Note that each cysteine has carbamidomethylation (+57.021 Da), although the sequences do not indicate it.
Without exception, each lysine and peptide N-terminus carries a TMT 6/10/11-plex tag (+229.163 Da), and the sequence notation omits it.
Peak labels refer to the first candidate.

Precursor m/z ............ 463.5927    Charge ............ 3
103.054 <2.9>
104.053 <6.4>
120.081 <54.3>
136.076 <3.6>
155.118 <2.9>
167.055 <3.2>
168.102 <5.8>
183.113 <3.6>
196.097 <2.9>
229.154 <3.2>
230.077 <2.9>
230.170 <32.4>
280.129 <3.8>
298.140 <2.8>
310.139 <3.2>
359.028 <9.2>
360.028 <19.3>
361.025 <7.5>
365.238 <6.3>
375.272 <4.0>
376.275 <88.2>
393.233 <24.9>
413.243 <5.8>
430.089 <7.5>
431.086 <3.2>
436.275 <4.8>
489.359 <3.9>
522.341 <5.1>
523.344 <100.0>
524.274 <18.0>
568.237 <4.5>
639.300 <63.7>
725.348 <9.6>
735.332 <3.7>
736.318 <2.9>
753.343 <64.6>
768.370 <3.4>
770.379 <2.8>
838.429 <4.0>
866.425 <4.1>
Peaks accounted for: 376.275 = y1 +K, 523.344 = y2 +F, 393.233 = b1 +Y, 524.274 = b2 +M, 639.300 = b3 +D, 753.343 = b4 +N, 866.425 = b5 +I, 735.332 = b4-H2O, 736.318 = b4-NH3, 365.238 = a1, 725.348 = a4, 838.429 = a5, 230.077 = internal DN, 104.053 = Imm-M, 120.081 = Imm-F, 136.076 = Imm-Y, 230.170 = cleaved tag
Proposed peptide: YMDNIFK (99%)
Molecular formula: C59[13C]8H103N11[15N]2O16S | Monoisotopic mass: 1387.7576 Da | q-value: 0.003 | Source protein: Hemocyanin subunit 1 (A0A8K1X2Y2) | Order not fixed by the main ion series: none

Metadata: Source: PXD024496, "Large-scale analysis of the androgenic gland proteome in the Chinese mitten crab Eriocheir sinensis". Species of origin: Eriocheir sinensis. Sample details: material: androgenic gland. Proteolysis was carried out with trypsin. Run on Q Exactive HF, fragmented with HCD.